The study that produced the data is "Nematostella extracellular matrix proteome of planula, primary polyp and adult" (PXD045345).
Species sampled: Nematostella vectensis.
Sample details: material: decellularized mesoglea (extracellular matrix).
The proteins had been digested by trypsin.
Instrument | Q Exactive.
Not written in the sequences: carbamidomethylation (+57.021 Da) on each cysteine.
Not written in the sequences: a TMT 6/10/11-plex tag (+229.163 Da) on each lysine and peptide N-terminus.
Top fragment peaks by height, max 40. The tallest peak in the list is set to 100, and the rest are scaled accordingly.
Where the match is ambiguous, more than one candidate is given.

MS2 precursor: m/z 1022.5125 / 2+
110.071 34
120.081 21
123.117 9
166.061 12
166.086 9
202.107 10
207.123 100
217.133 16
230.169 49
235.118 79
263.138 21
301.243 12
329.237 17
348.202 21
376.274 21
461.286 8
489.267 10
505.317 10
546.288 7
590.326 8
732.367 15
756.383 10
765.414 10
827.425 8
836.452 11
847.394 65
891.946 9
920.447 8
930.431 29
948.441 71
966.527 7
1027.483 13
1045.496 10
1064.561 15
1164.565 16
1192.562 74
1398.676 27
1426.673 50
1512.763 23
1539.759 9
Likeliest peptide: VCGWDTPFPHILEPF [0.99]
Molecular formula: C95[13C]4H139N20[15N]O24S | Error: -1.1 ppm | Share of listed intensity explained: 82% | Cleavages seen: 12 of 14 | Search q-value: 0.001 | Species: Nematostella vectensis | Precursor neutral mass: 2043.010 Da | Residues the ladder does not order: P9-H10, L12-E13
Peak annotations: 110.07 [imm H]; 120.08 [imm F]; 166.09 [y1]; 207.12 [int. PH-28]; 230.17 [whole tag]; 235.12 [int. PH]; 263.14 [y2]; 301.24 [a1]; 329.24 [b1]; 348.20 [int. PHI]; 461.29 [int. PHIL]; 489.27 [b2]; 546.29 [b3]; 590.33 [int. PHILE]; 732.37 [b4]; 847.39 [b5]; 920.45 [a6]; 930.43 [b6-18]; 948.44 [b6]; 1027.48 [b7-18]; 1045.50 [b7]; 1164.57 [a8]; 1192.56 [b8]; 1398.68 [a10]; 1426.67 [b10]; 1539.76 [b11]